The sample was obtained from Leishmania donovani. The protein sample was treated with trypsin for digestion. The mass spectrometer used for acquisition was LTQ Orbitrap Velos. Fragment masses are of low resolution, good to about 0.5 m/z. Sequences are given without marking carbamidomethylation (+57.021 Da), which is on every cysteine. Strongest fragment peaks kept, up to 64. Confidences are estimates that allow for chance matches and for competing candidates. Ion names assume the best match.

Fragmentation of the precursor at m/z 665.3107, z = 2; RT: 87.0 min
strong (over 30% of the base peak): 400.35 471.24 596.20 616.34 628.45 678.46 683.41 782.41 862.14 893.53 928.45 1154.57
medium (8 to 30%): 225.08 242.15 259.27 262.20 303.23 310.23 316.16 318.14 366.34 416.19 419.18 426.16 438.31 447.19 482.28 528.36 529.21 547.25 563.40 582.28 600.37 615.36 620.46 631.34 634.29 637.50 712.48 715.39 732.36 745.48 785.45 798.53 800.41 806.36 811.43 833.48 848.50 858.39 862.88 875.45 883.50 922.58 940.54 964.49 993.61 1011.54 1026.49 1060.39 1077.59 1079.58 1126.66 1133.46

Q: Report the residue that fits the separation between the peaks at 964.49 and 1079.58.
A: For a gap of 115.09, the match is aspartate (D), with residue mass 115.03.

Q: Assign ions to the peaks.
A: 303.23 [y_2 +QR] | 416.19 [y_3 +L] | 563.40 [y_4 +F] | 678.46 [y_5 +D] | 806.36 [y_6 +Q] | 893.53 [y_7 +S] | 964.49 [y_8 +A] | 1079.58 [y_9 +D] | 366.34 [b_3 +YSD] | 875.45 [y_7-H2O] | 419.18 [b_4-H2O] | 634.29 [b_6-H2O]

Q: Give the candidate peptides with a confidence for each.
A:
- YSDASQDFLQR	0.99

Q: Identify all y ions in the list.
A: y2, y3, y4, y5, y6, y7, y8 and y9.

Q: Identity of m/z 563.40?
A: The peak at m/z 563.40 comes from y_4, that is, the last 4 residues (FLQR), charge 1+.